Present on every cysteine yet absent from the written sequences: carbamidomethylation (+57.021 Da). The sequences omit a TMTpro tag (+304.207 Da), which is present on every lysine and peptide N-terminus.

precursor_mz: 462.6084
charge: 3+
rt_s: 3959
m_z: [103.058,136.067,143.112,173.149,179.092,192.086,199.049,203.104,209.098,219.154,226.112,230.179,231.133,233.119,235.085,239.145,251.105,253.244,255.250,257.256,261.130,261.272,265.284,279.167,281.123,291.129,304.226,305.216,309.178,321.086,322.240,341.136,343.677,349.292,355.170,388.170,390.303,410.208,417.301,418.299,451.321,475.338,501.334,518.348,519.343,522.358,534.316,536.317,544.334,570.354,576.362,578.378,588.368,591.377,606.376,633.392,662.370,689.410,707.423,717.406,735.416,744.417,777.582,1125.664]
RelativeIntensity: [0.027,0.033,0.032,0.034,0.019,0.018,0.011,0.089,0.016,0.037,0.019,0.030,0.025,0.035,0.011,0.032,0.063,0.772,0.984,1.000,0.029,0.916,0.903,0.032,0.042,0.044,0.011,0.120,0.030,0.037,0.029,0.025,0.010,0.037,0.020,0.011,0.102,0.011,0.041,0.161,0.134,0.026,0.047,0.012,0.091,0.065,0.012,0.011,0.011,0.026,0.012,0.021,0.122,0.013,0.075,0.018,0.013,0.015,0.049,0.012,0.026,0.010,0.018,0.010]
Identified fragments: 451.321 -> y1, 522.358 -> y2, 418.299 -> b1, 519.343 -> b2, 606.376 -> b3, 735.416 -> b4, 633.392 -> y3-H2O, 501.334 -> b2-H2O, 588.368 -> b3-H2O, 717.406 -> b4-H2O, 390.303 -> a1, 578.378 -> a3, 707.423 -> a4, 305.216 -> whole tag
Peptide: ITSEEAK
Assignment confidence: strong, 90%
Mods: only the fixed ones
Calculated monoisotopic mass: 1384.8059 Da
Error: -1.8 ppm
Backbone bonds with an ion: 6 of 6
Measured neutral mass: 1384.803 Da
Order taken from the database: none

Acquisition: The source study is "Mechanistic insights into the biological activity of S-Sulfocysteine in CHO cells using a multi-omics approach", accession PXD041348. organism=Cricetulus griseus. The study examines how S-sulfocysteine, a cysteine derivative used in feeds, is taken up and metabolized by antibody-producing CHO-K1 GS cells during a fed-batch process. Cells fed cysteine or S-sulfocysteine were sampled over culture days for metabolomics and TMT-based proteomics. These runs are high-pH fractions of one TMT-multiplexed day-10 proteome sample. Conditions of this sample: run type: fraction series; strain: CHO-K1 GS; material: cells; extract: tryptic peptides, high pH reversed-phase fraction; fraction: fraction 1. The protein sample was treated with trypsin for digestion. The spectra were recorded on timsTOF Pro.